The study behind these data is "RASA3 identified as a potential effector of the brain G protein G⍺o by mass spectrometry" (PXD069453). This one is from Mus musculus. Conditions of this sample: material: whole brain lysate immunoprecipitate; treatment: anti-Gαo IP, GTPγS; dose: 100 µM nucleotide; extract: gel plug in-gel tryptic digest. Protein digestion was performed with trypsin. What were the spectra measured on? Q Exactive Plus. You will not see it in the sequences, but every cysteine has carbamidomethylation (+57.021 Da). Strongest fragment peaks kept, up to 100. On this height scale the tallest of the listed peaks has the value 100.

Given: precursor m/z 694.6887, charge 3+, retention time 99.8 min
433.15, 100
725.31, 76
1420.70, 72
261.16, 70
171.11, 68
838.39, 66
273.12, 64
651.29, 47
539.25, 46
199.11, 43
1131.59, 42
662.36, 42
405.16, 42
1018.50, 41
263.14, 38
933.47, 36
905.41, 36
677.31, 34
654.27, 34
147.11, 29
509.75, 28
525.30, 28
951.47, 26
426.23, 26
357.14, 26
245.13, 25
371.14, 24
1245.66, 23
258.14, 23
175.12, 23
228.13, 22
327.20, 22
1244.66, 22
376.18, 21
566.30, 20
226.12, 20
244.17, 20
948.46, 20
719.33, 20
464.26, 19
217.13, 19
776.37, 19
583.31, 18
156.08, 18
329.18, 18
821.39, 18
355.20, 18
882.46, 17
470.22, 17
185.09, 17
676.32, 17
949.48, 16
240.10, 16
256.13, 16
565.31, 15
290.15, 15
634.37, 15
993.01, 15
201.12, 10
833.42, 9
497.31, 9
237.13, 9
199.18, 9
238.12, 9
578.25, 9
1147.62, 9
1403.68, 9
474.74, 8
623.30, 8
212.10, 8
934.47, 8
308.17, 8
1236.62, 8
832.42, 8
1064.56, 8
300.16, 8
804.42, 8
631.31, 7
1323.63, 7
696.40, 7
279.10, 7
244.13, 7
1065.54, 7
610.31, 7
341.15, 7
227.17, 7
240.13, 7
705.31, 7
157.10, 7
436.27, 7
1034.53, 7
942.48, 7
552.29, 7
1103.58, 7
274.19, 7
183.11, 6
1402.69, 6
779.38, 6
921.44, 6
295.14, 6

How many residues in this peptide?
20 amino acid residues.

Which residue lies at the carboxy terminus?
That is lysine (K).

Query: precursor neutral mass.
2081.044 Da, found by subtracting 1.00728 from the m/z and multiplying the difference by 3.

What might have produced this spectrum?
PTGVAVHPSGDIIIADYDNK
Probability: 99%

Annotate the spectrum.
147.11 = y1 | 261.16 = y2 | 376.18 = y3 | 539.25 = y4 | 654.27 = y5 | 725.31 = y6 | 838.39 = y7 | 951.47 = y8 | 1064.56 = y9 | 1236.62 = y11 | 1323.63 = y12 | 1420.70 = y13 | 779.38 = y14++ | 942.48 = y18++ | 993.01 = y19++ | 199.11 = b2 | 256.13 = b3 | 355.20 = b4 | 426.23 = b5 | 525.30 = b6 | 662.36 = b7 | 1018.50 = b11 | 509.75 = b11++ | 1131.59 = b12 | 566.30 = b12++ | 1244.66 = b13 | 244.13 = y2-NH3 | 933.47 = y8-H2O | 1402.69 = y13-H2O | 1403.68 = y13-NH3 | 238.12 = b3-H2O | 171.11 = a2 | 228.13 = a3 | 327.20 = a4 | 497.31 = a6 | 634.37 = a7 | 1103.58 = a12 | 157.10 = int GV | 185.09 = int PS | 199.18 = int II-CO | 227.17 = int II | 237.13 = int VH | 240.13 = int TGV-H2O | 258.14 = int TGV | 279.10 = int DY | 300.16 = int IAD | 308.17 = int AVH | 329.18 = int TGVA | 357.14 = int PSGD | 470.22 = int PSGDI | 583.31 = int PSGDII | 1245.66 = b13 iso1

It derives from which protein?
Tripartite motif-containing protein 2 (Trim2, Q9ESN6), residues 536 to 555.

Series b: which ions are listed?
b2, b3, b4, b5, b6, b7, b11, b12 and b13.